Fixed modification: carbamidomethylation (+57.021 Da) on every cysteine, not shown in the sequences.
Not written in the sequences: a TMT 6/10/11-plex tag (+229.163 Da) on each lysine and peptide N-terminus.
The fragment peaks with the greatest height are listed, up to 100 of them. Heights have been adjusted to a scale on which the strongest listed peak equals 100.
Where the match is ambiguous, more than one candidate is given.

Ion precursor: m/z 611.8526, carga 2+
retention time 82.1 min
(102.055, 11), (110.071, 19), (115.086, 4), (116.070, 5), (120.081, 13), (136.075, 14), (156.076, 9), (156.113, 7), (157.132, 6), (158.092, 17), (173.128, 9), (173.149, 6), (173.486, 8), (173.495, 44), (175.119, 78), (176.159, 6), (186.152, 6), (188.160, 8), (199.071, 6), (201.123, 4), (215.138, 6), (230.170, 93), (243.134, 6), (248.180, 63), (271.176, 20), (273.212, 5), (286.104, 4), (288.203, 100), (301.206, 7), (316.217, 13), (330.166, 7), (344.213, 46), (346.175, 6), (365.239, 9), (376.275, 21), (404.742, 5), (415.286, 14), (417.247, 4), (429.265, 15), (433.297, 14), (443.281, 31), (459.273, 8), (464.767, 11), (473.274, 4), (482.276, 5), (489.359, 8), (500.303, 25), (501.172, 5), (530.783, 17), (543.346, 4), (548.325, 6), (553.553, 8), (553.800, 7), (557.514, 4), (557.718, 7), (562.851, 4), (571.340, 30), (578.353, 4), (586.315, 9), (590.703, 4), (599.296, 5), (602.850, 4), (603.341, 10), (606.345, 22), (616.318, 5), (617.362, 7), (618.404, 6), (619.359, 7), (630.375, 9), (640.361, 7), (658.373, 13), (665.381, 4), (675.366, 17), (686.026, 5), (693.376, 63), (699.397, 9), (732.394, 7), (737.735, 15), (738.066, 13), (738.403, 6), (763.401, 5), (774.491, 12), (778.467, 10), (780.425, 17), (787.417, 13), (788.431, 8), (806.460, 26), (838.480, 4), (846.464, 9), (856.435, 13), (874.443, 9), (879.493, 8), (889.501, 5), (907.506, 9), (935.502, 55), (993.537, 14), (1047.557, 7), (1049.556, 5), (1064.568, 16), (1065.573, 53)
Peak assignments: 102.055: imm E | 136.075: imm Y | 158.092: y1-NH3 | 175.119: y1 | 230.170: whole tag | 271.176: y2-NH3 | 288.203: y2 | 316.217: a1 | 330.166: internal-SLE | 344.213: b1 | 415.286: a2 | 417.247: y3 | 443.281: b2 | 578.353: a3 | 602.850: precursor-H2O 2+ | 603.341: precursor-NH3 2+ | 606.345: b3 | 617.362: y5 | 665.381: a4 | 675.366: b4-H2O | 693.376: b4 | 763.401: y6-NH3 | 778.467: a5 | 780.425: y6 | 806.460: b5 | 879.493: y7 | 907.506: a6 | 935.502: b6
First choice: NVYSLEIR
Conf.: 0.99
Modifications: only the fixed ones
Theoretical neutral mass: 1221.6920 Da
Cleavages seen: 7 of 7
Stretches of unproven order: none

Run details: Origin (species): Sus scrofa domesticus. Conditions of this sample: strain: Large White; material: myocardial tissue. Enzyme used for proteolysis: trypsin. Spectra from Orbitrap Fusion, fragmentation method HCD.